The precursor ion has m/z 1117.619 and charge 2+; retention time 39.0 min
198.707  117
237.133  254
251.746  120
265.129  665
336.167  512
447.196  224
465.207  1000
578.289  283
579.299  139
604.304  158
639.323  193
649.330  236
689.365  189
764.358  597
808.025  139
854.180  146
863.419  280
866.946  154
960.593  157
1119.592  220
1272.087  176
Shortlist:
1) [+27.9949]-VHAELADVLTEAVVDSILAIK: tentative
Matched peaks: 465.21 is b4 | 265.13 is b2 | 764.36 is b7 | 336.17 is b3 | 578.29 is b5 | 863.42 is b8 | 237.13 is a2 | 649.33 is b6 | 447.20 is b4-H2O | 639.32 is b12++

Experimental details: The sample was prepared from Homo sapiens. Enzymatic digestion was performed using trypsin. Instrument = Q Exactive; fragmentation = HCD.